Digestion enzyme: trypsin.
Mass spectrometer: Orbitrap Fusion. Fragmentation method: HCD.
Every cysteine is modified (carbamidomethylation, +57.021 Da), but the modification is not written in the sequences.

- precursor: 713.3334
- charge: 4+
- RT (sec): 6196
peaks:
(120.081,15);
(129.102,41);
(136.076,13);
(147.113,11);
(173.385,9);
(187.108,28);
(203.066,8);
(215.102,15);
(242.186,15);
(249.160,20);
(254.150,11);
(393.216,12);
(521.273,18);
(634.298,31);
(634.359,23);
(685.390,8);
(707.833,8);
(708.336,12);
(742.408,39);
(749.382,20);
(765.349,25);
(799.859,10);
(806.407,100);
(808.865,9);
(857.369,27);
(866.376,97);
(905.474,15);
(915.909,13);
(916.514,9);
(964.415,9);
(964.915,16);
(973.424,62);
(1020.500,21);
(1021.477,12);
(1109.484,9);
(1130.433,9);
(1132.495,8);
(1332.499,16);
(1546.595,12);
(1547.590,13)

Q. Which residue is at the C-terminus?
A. Lysine, i.e. K.

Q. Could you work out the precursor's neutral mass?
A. 2849.304 Da, i.e. (m/z − 1.00728) × 4.

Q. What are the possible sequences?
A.
1) GTLKPDSTHSNEFDSDVDVGDLQM(+15.99)VK [confident]

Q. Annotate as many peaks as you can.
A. {"F immonium": 120.08, "y1-H2O": 129.10, "y1": 147.11, "internal DV-CO": 187.11, "internal DS": 203.07, "internal DV": 215.10, "internal LK": 242.19, "b5²⁺": 249.16, "b3-H2O": 254.15, "y3": 393.22, "y4": 521.27, "b12²⁺": 634.30, "y5": 634.36, "y6-CH4SO": 685.39, "b13²⁺": 707.83, "b13²⁺ M+1": 708.34, "y7-CH4SO": 742.41, "y6": 749.38, "b14²⁺": 765.35, "b15-H2O²⁺": 799.86, "y7": 806.41, "b15²⁺": 808.87, "b16-H2O²⁺": 857.37, "b16²⁺": 866.38, "y8": 905.47, "b17²⁺": 915.91, "b18-H2O²⁺": 964.42, "b18-NH3²⁺": 964.92, "b18²⁺": 973.42, "y9": 1020.50}

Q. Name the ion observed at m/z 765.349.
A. Identity of m/z 765.349: b14²⁺ - the first 14 residues (GTLKPDSTHSNEFD), charge 2+.

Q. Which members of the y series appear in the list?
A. y1, y3, y4, y5, y6, y7, y8 and y9.